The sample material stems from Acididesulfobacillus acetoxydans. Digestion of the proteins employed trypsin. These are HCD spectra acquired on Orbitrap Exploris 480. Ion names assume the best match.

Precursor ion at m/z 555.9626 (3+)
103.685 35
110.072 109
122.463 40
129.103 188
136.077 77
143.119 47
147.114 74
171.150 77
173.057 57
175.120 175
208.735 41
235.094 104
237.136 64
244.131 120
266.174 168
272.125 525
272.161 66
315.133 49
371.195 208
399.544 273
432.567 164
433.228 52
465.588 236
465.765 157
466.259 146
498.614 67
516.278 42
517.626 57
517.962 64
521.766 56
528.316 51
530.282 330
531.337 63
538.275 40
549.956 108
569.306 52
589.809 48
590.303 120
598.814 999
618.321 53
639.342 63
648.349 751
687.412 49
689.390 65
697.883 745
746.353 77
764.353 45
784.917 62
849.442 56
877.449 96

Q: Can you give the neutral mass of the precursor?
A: Neutral mass = 3 × (m/z − 1.00728) = 1664.866 Da.

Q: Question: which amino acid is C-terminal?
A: R, arginine.

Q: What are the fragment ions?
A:
175.12,y1 +R
531.34,y4 +SLR
266.17,y4^2
465.77,y8^2
530.28,y9^2 +E
598.81,y10^2 +H
648.35,y11^2 +V
697.88,y12^2 +V
465.59,y12^3
498.61,y13^3 +V
173.06,b2 +DG
272.13,b3 +V
371.20,b4 +V
521.77,y9-NH3^2
589.81,y10-H2O^2
590.30,y10-NH3^2
639.34,y11-H2O^2
244.13,a3
549.96,parent-H2O^3
237.14,internal VH
110.07,imm(H)

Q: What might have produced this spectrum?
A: DGVVVHEGNIDSLRR [high]